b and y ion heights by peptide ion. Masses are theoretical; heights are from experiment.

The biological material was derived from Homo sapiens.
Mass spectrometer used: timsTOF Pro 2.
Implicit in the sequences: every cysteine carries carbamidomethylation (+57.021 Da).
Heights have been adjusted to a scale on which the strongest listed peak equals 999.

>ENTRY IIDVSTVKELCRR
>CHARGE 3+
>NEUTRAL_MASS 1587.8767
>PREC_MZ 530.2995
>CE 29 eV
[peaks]
227.175 | 144 b2
342.202 | 193 b3
491.251 | 152 y3
528.303 | 214 b5
531.298 | 442 y8²⁺
574.814 | 284 y9²⁺
604.335 | 243 y4
624.348 | 325 y10²⁺
681.862 | 999 y11²⁺
733.377 | 193 y5
738.404 | 562 y12²⁺
861.472 | 120 y6
END

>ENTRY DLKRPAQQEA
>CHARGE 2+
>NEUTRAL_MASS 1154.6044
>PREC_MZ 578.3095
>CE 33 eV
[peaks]
513.314 | 695 b4
643.305 | 608 y6
681.404 | 640 b6
799.406 | 999 y7
809.463 | 402 b7
927.501 | 858 y8
937.521 | 619 b8
END

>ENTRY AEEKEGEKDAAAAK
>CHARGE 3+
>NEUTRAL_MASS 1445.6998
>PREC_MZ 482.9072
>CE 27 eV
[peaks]
546.288 | 649 y6
559.296 | 383 y11²⁺
615.286 | 999 b12²⁺
623.817 | 741 y12²⁺
688.339 | 633 y13²⁺
803.426 | 225 y8
860.447 | 533 y9
989.490 | 400 y10
END

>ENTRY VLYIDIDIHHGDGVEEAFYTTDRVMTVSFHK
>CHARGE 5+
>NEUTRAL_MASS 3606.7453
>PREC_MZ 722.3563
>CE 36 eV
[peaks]
213.160 | 414 b2
284.172 | 394 y2
376.223 | 278 b3
431.240 | 282 y3
489.307 | 308 b4
518.272 | 313 y4
552.803 | 469 y9²⁺
604.334 | 242 b5
610.316 | 444 y10²⁺
617.341 | 434 y5
660.840 | 611 y11²⁺
711.364 | 842 y12²⁺
718.388 | 353 y6
724.862 | 404 b13²⁺
792.896 | 999 y13²⁺
832.445 | 414 b7
838.918 | 500 b15²⁺
849.429 | 282 y7
866.430 | 434 y14²⁺
901.948 | 353 y15²⁺
903.439 | 338 b16²⁺
938.957 | 949 b17²⁺
966.470 | 282 y16²⁺
1012.492 | 343 b18²⁺
1030.991 | 389 y17²⁺
1082.588 | 328 b9
1094.023 | 494 b19²⁺
1195.060 | 197 y21²⁺
1388.661 | 45 y24²⁺
1448.717 | 267 b13
1547.785 | 217 b14
END

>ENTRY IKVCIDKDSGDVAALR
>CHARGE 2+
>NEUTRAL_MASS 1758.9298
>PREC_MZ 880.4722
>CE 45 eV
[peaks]
501.285 | 999 b4
529.346 | 453 y5
614.369 | 653 b5
729.396 | 639 b6
788.426 | 733 y8
857.491 | 733 b7
903.453 | 400 y9
972.518 | 879 b8
1031.548 | 413 y10
1146.575 | 826 y11
1259.659 | 120 y12
1401.704 | 400 b13
1419.690 | 639 y13
END

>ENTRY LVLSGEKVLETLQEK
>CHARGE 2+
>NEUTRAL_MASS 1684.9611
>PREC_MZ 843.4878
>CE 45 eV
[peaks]
213.160 | 495 b2
276.155 | 477 y2
404.214 | 394 y3
517.298 | 522 y4
599.340 | 449 b6
618.346 | 861 y5
727.435 | 321 b7
747.388 | 183 y6
826.503 | 999 b8
860.472 | 871 y7
939.587 | 440 b9
959.541 | 779 y8
1068.630 | 449 b10
1087.636 | 467 y9
1169.678 | 752 b11
1216.678 | 412 y10
1273.700 | 247 y11
1282.762 | 358 b12
1360.732 | 632 y12
1473.816 | 641 y13
END

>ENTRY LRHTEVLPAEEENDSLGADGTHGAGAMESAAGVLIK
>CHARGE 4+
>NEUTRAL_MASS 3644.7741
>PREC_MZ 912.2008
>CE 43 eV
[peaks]
373.281 | 592 y3
508.299 | 407 b4
509.296 | 684 b9²⁺
573.817 | 830 b10²⁺
637.342 | 323 b5
638.338 | 684 b11²⁺
706.372 | 999 y15²⁺
758.477 | 469 y8
849.494 | 315 b7
878.438 | 423 y19²⁺
887.520 | 699 y9
963.491 | 630 y21²⁺
1007.007 | 492 y22²⁺
1146.627 | 315 b10
1186.063 | 392 y25²⁺
1186.559 | 369 b22²⁺
1217.656 | 515 y13
1350.625 | 307 y28²⁺
END

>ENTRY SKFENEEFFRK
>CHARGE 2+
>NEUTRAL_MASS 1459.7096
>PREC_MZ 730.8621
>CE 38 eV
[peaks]
216.134 | 999 b2
363.203 | 883 b3
450.282 | 883 y3
597.351 | 941 y4
606.288 | 593 b5
726.393 | 662 y5
855.436 | 779 y6
864.373 | 976 b7
969.479 | 581 y7
1098.521 | 616 y8
1245.590 | 767 y9
END

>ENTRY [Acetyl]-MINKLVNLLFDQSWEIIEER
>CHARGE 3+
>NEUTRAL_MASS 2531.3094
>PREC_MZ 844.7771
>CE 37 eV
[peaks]
433.204 | 663 y3
546.288 | 472 y4
642.364 | 345 b5
659.372 | 527 y5
839.428 | 808 y13²⁺
937.479 | 726 b15²⁺
994.021 | 999 b16²⁺
1002.525 | 527 y16²⁺
1050.564 | 718 b17²⁺
1115.085 | 718 b18²⁺
1123.594 | 345 y18²⁺
END

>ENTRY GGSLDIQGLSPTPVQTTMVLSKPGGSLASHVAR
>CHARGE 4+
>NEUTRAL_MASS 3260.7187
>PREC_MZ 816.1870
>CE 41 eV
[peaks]
202.082 | 258 b3
315.166 | 382 b4
430.193 | 468 b5
449.249 | 819 y9²⁺
526.286 | 554 y11²⁺
543.277 | 336 b6
569.315 | 539 y5
590.333 | 539 y12²⁺
633.849 | 421 y13²⁺
671.336 | 640 b7
690.391 | 944 y14²⁺
728.357 | 991 b8
739.926 | 476 y15²⁺
753.437 | 999 y7
805.446 | 554 y16²⁺
840.469 | 437 y8
841.441 | 211 b9
855.970 | 593 y17²⁺
897.490 | 500 y9
906.493 | 429 y18²⁺
928.473 | 570 b10
954.512 | 640 y10
970.523 | 617 y19²⁺
1025.526 | 632 b11
1051.564 | 695 y11
1068.583 | 718 y21²⁺
1119.107 | 819 y22²⁺
1126.574 | 351 b12
1167.634 | 593 y23²⁺
1179.659 | 343 y12
1211.150 | 304 y24²⁺
1266.691 | 265 y13
1267.692 | 570 y25²⁺
1296.202 | 648 y26²⁺
1322.695 | 234 b14
1379.775 | 203 y14
1416.774 | 289 y28²⁺
END

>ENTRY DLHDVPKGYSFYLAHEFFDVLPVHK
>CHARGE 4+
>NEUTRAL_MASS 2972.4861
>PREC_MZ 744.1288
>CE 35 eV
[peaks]
229.118 | 691 b2
284.172 | 666 y2
404.240 | 608 y7²⁺
480.293 | 682 y4
481.204 | 575 b4
513.256 | 608 b9²⁺
580.273 | 549 b5
593.377 | 458 y5
615.830 | 824 y10²⁺
630.306 | 699 b11²⁺
684.359 | 83 y11²⁺
692.445 | 708 y6
768.380 | 649 b13²⁺
803.899 | 516 b14²⁺
805.420 | 516 b7
807.472 | 325 y7
857.951 | 483 y14²⁺
872.428 | 999 b15²⁺
936.949 | 608 b16²⁺
954.541 | 466 y8
975.001 | 583 y16²⁺
1101.609 | 475 y9
1141.531 | 774 b19²⁺
1191.066 | 858 b20²⁺
1197.618 | 475 y20²⁺
1247.608 | 475 b21²⁺
1259.605 | 466 b11
END

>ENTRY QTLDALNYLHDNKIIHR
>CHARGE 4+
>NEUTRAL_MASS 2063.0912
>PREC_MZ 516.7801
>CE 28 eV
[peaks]
390.746 | 749 y6²⁺
425.262 | 847 y3
448.259 | 508 y7²⁺
516.789 | 856 y8²⁺
529.262 | 214 b5
538.346 | 945 y4
573.331 | 999 y9²⁺
642.346 | 696 b6
654.862 | 820 y10²⁺
666.441 | 856 y5
711.884 | 473 y11²⁺
756.389 | 553 b7
768.426 | 856 y12²⁺
780.484 | 401 y6
803.944 | 80 y13²⁺
861.458 | 705 y14²⁺
895.511 | 562 y7
1032.570 | 553 y8
END

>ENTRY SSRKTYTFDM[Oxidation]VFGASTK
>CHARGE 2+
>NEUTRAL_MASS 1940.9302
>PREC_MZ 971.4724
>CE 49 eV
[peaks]
459.267 | 587 b4
824.426 | 999 b7
971.450 | 458 y9
971.495 | 968 b8
1118.519 | 366 y10
1483.677 | 534 y13
END

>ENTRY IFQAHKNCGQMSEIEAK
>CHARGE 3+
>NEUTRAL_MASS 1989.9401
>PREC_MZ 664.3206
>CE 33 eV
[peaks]
347.193 | 326 y3
389.218 | 610 b3
460.255 | 273 b4
500.245 | 284 b8²⁺
528.756 | 358 b9²⁺
576.755 | 373 y10²⁺
592.785 | 673 b10²⁺
658.305 | 510 b11²⁺
676.351 | 547 y6
697.824 | 447 y12²⁺
701.821 | 368 b12²⁺
725.409 | 216 b6
766.343 | 999 b13²⁺
766.353 | 636 y13²⁺
801.872 | 473 y14²⁺
807.392 | 315 y7
822.885 | 531 b14²⁺
839.452 | 315 b7
865.901 | 479 y15²⁺
887.406 | 126 b15²⁺
922.925 | 342 b16²⁺
935.450 | 762 y8
939.435 | 421 y16²⁺
992.472 | 47 y9
1056.504 | 394 b9
1152.502 | 289 y10
END